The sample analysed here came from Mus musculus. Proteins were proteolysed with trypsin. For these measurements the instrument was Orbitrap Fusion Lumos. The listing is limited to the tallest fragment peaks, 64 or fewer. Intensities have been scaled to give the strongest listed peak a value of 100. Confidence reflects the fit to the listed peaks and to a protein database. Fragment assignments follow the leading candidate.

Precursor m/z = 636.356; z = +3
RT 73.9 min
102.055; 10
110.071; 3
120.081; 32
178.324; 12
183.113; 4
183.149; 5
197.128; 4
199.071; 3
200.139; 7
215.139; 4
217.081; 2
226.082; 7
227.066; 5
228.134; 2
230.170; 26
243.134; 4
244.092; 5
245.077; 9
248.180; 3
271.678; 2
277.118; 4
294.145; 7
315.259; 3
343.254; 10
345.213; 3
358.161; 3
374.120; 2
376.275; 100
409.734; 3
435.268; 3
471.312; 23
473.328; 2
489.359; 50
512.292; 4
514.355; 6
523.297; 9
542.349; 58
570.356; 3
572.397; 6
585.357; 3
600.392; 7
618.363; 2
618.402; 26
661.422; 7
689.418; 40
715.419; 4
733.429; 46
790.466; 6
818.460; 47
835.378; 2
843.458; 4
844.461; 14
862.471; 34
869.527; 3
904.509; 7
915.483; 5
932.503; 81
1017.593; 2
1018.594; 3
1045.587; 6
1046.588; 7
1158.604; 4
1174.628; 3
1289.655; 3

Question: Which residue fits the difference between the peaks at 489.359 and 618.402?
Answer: The gap amounts to 129.043; the matching residue is glutamate (E) at residue mass 129.043.

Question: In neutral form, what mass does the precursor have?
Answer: In daltons, 1906.046, from (m/z − 1.00728) × 3.

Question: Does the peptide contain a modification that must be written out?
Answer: Yes, specifically a TMT 6/10/11-plex tag on the N-terminus and a TMT 6/10/11-plex tag on K12.

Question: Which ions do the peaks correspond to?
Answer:
m/z 376.275: y_1 +K(+229.16)
m/z 489.359: y_2 +I
m/z 618.402: y_3 +E
m/z 733.429: y_4 +D
m/z 862.471: y_5 +E
m/z 343.254: b_1 +(+229.16)-L
m/z 471.312: b_2 +Q
m/z 542.349: b_3 +A
m/z 689.418: b_4 +F
m/z 818.460: b_5 +E
m/z 932.503: b_6 +N
m/z 1045.587: b_7 +I
m/z 1174.628: b_8 +E
m/z 1289.655: b_9 +D
m/z 600.392: y_3-H2O
m/z 715.419: y_4-H2O
m/z 844.461: y_5-H2O
m/z 915.483: b_6-NH3
m/z 315.259: a_1
m/z 514.355: a_3
m/z 661.422: a_4
m/z 790.466: a_5
m/z 904.509: a_6
m/z 1017.593: a_7
m/z 200.139: int(NI-CO)
m/z 215.139: int(IE-CO)
m/z 217.081: int(ED-CO)
m/z 226.082: int(EN-H2O)
m/z 227.066: int(ED-H2O)
m/z 228.134: int(NI)
m/z 243.134: int(IE)
m/z 244.092: int(EN)
m/z 245.077: int(ED)
m/z 277.118: int(FE)
m/z 358.161: int(IED)
m/z 374.120: int(EDE)
m/z 102.055: immonium E
m/z 120.081: immonium F
m/z 230.170: tag ion
m/z 1018.594: a_7 isotope
m/z 1046.588: b_7 isotope

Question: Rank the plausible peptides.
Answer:
  (+229.16)-LQAFENIEDEIK(+229.16), 99%